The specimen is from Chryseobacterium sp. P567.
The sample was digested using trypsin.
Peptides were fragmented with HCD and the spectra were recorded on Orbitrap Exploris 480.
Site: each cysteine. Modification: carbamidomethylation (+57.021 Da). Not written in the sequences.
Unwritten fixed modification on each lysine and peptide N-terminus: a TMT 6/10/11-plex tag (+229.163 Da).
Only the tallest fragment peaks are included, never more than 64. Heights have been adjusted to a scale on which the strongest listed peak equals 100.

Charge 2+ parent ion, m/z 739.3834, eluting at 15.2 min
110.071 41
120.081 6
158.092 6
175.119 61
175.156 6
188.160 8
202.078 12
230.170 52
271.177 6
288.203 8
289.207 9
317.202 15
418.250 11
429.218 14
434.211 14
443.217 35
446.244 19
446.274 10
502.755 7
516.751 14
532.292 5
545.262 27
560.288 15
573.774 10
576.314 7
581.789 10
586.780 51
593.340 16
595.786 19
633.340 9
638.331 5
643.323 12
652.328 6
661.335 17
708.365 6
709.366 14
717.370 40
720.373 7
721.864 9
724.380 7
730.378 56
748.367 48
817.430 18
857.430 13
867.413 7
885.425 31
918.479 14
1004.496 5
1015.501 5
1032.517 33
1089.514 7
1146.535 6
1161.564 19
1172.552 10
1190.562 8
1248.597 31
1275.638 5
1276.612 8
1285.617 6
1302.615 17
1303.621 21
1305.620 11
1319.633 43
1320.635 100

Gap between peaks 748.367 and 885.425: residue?
Observed difference: 137.058. Matching residue: histidine (H). Residue mass: 137.059.

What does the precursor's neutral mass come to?
Using (m/z − 1.00728) × 2, the mass is 1476.752 Da.

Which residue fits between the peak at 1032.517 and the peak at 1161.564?
Peak-to-peak difference 129.047; matches glutamate (E), residue mass 129.043.

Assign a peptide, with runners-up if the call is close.
SENTSHFGTIR (99%)

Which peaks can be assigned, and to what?
y1 (175.119); y2 (288.203); y4 (446.274); y5 (593.340); y7 (817.430); y8 (918.479); y9 (1032.517); y10 (1161.564); b1 (317.202); b2 (446.244); b3 (560.288); b4 (661.335); b5 (748.367); b6 (885.425); b6++ (443.217); b7++ (516.751); b8 (1089.514); b8++ (545.262); b9 (1190.562); b9++ (595.786); b10++ (652.328); y1-NH3 (158.092); y2-NH3 (271.177); y5-NH3 (576.314); y9-NH3 (1015.501); b4-H2O (643.323); b6-H2O (867.413); b6-H2O++ (434.211); b9-H2O (1172.552); b9-H2O++ (586.780); a1 (289.207); a2 (418.250); a3 (532.292); a4 (633.340); a5 (720.373); a6 (857.430); precursor-H2O++ (730.378); Imm-H (110.071); Imm-F (120.081); cleaved tag (230.170)